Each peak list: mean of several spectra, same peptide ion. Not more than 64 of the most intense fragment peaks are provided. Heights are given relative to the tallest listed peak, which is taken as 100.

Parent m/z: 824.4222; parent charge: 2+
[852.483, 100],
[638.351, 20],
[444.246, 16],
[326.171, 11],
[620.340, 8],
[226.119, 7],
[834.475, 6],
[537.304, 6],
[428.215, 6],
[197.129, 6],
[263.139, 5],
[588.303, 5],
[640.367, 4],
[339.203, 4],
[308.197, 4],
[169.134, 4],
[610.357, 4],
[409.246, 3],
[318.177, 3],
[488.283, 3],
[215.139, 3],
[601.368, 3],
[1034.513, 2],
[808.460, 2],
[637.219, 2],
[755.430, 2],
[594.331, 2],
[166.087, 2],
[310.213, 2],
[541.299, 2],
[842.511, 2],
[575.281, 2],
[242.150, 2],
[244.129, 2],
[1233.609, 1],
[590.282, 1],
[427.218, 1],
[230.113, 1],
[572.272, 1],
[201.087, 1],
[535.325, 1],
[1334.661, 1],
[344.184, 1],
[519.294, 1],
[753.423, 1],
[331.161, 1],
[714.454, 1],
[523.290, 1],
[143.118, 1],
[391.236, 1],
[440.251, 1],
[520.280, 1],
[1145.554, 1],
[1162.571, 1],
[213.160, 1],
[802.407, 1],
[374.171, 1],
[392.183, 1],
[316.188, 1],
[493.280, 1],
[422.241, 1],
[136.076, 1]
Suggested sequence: GIAETAQC(diox)GAILGIGGGK - 90%
Monoisotopic mass: 1646.8298 Da
Bonds covered: 6 of 17
From protein: Glycerol dehydrogenase (gldA, P0A9S5)
Protein's organism: Escherichia coli
Residues the ladder does not order: G1-A3, E4-C8, G9-A10, G13-I14, G15-K18
Annotated peaks: 143.118 [a2], 242.150 [b3], 244.129 [y3-NH3], 318.177 [y4], 488.283 [y6], 601.368 [y7], 714.454 [y8], 842.511 [y10]

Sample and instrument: Species sampled: Escherichia coli. Fragmentation was carried out by HCD.